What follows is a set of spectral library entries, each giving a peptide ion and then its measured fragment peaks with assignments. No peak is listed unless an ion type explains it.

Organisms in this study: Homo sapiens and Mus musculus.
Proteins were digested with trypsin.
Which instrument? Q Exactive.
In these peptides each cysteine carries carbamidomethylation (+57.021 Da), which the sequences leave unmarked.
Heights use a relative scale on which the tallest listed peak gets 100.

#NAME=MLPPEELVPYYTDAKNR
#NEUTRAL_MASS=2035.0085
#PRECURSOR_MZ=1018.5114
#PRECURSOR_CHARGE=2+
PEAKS
175.1193;10.8 "y1"
217.1371;7.1 "a2"
245.1319;6.9 "b2"
324.1547;6.1 "internal PPE"
356.1427;6.7 "internal PEE"
453.1977;8.9 "internal PPEE"
488.2953;12.8 "y4"
566.2812;17.0 "internal PPEEL"
665.3514;28.0 "internal PPEELV"
697.3236;3.3 "b6"
704.3706;3.3 "y6"
847.9235;3.2 "y14++"
887.4429;3.9 "y15-H2O++"
896.4487;100.0 "y15++"
909.4867;35.4 "b8"
1127.5466;74.2 "y9"
1226.6105;11.1 "y10"
1339.6937;5.8 "y11"
1597.7859;3.5 "y13"
1694.8502;14.6 "y14"
1791.9033;4.1 "y15"
ID confidence: 0.99

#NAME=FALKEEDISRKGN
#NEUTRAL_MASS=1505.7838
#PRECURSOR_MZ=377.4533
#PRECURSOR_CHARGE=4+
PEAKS
120.0807;100.0 "imm F"
133.0600;2.0 "y1"
191.1175;5.6 "a2"
219.1122;1.6 "b2"
318.1783;2.4 "y3"
329.1876;3.3 "y6-NH3++"
337.7001;4.4 "y6++"
392.5401;2.0 "y10+++"
430.2347;3.7 "y11+++"
451.2245;2.5 "y8-NH3++"
453.9089;1.9 "y12+++"
515.2523;3.5 "y9-H2O++"
515.7513;3.6 "y9-NH3++"
524.2579;16.4 "y9++"
544.2806;2.9 "y5-NH3"
561.3088;5.9 "y5"
579.7921;7.9 "y10-NH3++"
588.3031;11.7 "y10++"
657.3651;2.0 "y6-NH3"
789.4211;2.1 "y7"
918.4516;3.1 "y8"
1030.4857;2.5 "y9-NH3"
ID confidence: 0.99

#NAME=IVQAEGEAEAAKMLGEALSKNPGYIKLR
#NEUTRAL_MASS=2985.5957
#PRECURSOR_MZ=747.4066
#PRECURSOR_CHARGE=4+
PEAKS
213.1591;64.8 "b2"
258.1076;15.6 "internal AEG"
299.1713;8.1 "internal VQA"
329.1454;13.9 "internal QAE"
341.2175;43.3 "b3"
400.2175;7.5 "internal EAAK"
412.2549;8.8 "b4"
423.7630;10.5 "y7++"
480.7865;19.4 "y8++"
529.3804;7.6 "y4"
544.8327;8.0 "y9++"
588.3463;9.9 "y10++"
588.8502;11.3 "y10++ isotope"
644.8912;12.5 "y11++"
680.4141;15.5 "y12++"
749.4667;8.9 "y6"
754.0870;24.9 "y21+++"
773.4402;31.6 "y14++"
816.1080;37.0 "y23+++"
816.4424;63.1 "y23+++ isotope"
829.9807;22.1 "y15++"
846.5193;100.0 "y7"
859.1202;40.6 "y24+++"
882.8010;76.3 "y25+++"
895.4992;21.9 "y16++"
925.4930;24.1 "y26+++"
925.8221;53.5 "y26+++ isotope"
958.5130;13.5 "y27+++"
959.5424;18.7 "y17++"
960.5603;69.1 "y8"
995.0732;18.4 "y18++"
1030.5898;28.6 "y19++"
1095.1084;15.8 "y20++"
1130.6165;29.9 "y21++"
1175.6919;23.5 "y10"
1223.6646;24.2 "y23++"
1288.1876;13.8 "y24++"
1288.6820;24.8 "y24++ isotope"
1323.6957;8.9 "y25++"
1545.8818;7.5 "y14"
ID confidence: 0.99

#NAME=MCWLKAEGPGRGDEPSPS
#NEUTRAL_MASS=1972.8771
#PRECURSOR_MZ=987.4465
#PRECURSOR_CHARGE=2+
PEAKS
159.0911;26.3 "imm W"
185.0916;6.3 "y2-H2O"
203.1022;65.3 "y2"
242.1857;4.7 "internal LK"
264.0830;7.4 "a2"
272.1750;7.6 "internal WL-CO"
290.1334;10.1 "y3"
292.0776;97.0 "b2"
300.1711;7.7 "internal WL"
319.1220;3.5 "internal CW-CO"
329.1807;2.1 "internal KAE"
347.1165;7.8 "internal CW"
387.1876;17.5 "y4"
428.2645;3.7 "internal WLK"
450.1618;2.4 "a3"
460.2007;10.5 "internal CWL"
478.1570;95.9 "b3"
498.2168;2.9 "y5-H2O"
516.2274;6.3 "y5"
563.2482;12.6 "a4"
591.2409;25.9 "b4"
688.2747;2.3 "y7"
692.3286;18.7 "y14++"
719.3318;5.4 "b5"
729.8422;9.7 "b13++"
748.8669;6.6 "y15++"
762.3757;2.5 "a6"
772.3652;7.9 "b6-H2O"
790.3710;24.2 "b6"
794.3583;14.8 "b14++"
841.9069;15.8 "y16++"
877.3901;6.5 "b16-H2O++"
886.3990;16.7 "b16++"
886.8973;21.5 "b16++ isotope"
901.4011;3.9 "y9"
919.4138;24.4 "b7"
921.9220;9.9 "y17++"
934.9130;2.6 "b17++"
976.4416;6.9 "b8"
978.4448;12.1 "p-H2O++"
978.9398;18.1 "p-NH3++"
998.4510;25.5 "y10"
1037.4696;2.5 "y11-H2O"
1055.4741;70.0 "y11"
1166.5050;6.4 "y12-H2O"
1184.5162;47.4 "y12"
1237.5410;4.6 "y13-H2O"
1238.5281;3.8 "y13-NH3"
1255.5544;100.0 "y13"
1286.6067;5.9 "b11"
1365.6259;2.2 "y14-H2O"
1366.6166;2.4 "y14-NH3"
1383.6483;64.0 "y14"
1458.6606;14.3 "b13"
1496.7307;21.7 "y15"
1559.6991;4.0 "a14"
1570.6852;2.2 "b14-NH3"
1571.6881;2.3 "b14-NH3 isotope"
1587.7137;19.8 "b14"
1682.8124;10.1 "y16"
1753.7697;3.9 "b16-H2O"
1771.7722;6.1 "b16"
ID confidence: 0.99

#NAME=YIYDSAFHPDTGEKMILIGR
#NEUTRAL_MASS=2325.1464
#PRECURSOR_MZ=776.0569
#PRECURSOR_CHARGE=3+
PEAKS
175.1186;3.8 "y1"
215.1141;1.0 "y2-NH3"
232.1394;5.1 "y2"
235.1177;1.7 "internal HP"
249.1588;100.0 "a2"
257.1382;2.1 "internal FH-CO"
274.1019;1.8 "internal DSA"
277.1535;24.7 "b2"
279.0964;2.8 "internal YD"
285.1338;5.5 "internal FH"
345.2223;4.5 "y3"
348.1178;1.9 "internal YDS-H2O"
356.1690;3.0 "internal AFH"
366.1291;3.4 "internal YDS"
392.1833;1.0 "internal IYD"
421.1696;1.7 "internal DSAF"
437.1659;2.7 "internal YDSA"
440.2173;1.1 "b3"
443.2018;4.0 "internal SAFH"
458.3084;6.7 "y4"
555.2462;1.1 "b4"
559.3218;7.4 "y10++"
571.3920;7.7 "y5"
616.8351;1.4 "y11++"
656.3599;1.1 "y12-H2O++"
665.3610;19.4 "y12++"
675.2871;1.1 "b12-H2O++"
684.0051;5.6 "y18+++"
702.4316;9.0 "y6"
724.8863;9.1 "y13-H2O++"
733.8903;15.4 "y13++"
807.4276;6.1 "y14++"
830.5300;3.5 "y7"
842.9430;4.3 "y15++"
886.4595;18.4 "y16++"
934.9603;1.1 "y17-H2O++"
935.4659;1.7 "y17-NH3++"
943.9711;18.1 "y17++"
959.5764;1.4 "y8"
997.4434;2.1 "b8"
1016.9993;5.9 "y18-NH3++"
1025.5052;56.9 "y18++"
1082.0443;5.6 "y19++"
1117.6362;8.8 "y10"
1232.6677;4.4 "y11"
1311.6960;1.8 "y12-H2O"
1312.6943;2.6 "y12-NH3"
1329.7157;56.9 "y12"
1466.7606;4.4 "y13"
1613.8444;1.7 "y14"
ID confidence: 0.99